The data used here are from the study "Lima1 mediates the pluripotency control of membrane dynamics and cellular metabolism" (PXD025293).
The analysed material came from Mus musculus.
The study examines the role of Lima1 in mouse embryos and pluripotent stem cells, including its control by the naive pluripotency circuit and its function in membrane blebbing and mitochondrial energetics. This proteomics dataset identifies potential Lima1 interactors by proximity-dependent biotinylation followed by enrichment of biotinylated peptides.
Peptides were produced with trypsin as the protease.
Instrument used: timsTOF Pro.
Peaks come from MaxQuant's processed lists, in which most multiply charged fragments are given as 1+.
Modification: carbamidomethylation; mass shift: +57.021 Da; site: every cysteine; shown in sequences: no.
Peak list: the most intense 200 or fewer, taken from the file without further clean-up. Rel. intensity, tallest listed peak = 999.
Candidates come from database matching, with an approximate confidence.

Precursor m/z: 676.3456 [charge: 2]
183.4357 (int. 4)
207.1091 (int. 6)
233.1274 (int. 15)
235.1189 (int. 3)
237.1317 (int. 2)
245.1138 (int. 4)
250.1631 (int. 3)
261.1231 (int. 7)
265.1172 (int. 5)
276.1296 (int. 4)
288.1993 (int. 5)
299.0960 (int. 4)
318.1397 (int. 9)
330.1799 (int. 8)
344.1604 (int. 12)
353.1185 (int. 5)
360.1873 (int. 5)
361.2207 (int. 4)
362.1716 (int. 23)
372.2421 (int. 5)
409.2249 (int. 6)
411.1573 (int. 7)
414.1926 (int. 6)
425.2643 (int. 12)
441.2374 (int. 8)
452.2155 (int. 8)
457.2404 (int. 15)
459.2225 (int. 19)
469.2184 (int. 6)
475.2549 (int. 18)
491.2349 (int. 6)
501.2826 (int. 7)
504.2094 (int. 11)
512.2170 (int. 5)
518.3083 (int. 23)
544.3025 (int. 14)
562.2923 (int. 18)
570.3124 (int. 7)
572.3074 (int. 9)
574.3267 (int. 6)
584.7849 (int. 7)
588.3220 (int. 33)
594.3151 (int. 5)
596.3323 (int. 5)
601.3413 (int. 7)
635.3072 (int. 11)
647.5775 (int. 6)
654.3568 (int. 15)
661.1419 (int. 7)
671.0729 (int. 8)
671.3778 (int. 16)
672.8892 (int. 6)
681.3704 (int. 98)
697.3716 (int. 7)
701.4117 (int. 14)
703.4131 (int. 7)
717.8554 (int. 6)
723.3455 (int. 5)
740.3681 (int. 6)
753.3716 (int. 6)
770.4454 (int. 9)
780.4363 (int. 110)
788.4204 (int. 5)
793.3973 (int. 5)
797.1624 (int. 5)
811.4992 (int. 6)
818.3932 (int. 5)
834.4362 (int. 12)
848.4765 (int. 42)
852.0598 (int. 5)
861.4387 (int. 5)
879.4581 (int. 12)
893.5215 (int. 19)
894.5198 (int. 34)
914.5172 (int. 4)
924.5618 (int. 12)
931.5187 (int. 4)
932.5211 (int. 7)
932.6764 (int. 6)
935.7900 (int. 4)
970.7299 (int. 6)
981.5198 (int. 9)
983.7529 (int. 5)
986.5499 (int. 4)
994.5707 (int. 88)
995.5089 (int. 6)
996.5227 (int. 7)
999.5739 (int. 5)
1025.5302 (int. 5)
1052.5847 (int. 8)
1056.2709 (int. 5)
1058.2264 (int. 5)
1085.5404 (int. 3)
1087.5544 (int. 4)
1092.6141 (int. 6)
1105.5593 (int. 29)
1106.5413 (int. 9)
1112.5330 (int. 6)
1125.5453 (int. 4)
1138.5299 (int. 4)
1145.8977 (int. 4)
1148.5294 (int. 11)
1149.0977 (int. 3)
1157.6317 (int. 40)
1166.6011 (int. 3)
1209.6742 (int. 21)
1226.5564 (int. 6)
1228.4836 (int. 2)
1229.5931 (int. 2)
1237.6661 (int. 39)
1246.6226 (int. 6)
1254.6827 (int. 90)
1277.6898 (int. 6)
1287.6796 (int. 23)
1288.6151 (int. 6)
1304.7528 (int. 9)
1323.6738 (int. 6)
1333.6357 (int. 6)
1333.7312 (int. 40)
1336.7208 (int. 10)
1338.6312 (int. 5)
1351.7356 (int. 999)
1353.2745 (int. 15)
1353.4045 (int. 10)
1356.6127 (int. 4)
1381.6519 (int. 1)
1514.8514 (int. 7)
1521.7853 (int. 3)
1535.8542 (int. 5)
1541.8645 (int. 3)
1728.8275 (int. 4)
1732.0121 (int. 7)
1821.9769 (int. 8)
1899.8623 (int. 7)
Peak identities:
m/z 848.48: y6
m/z 588.32: y4
m/z 562.29: y8^2
m/z 701.41: y5
m/z 425.26: y3
m/z 504.21: b4
m/z 1106.54: y8-NH3
m/z 570.31: y4-H2O
m/z 995.51: y7
m/z 288.20: y2
m/z 931.52: y7-CH4SO
ID: DLQM[+15.9949]FLYHLR (90%)
PTMs: oxidation on M4
Molecular formula: C62H94N16O16S
Theoretical neutral mass: 1350.6754 Da
Mass error: +0.9 ppm
Bonds covered: 7 of 9
Protein's organism: Mus musculus
Measured neutral mass: 1350.677 Da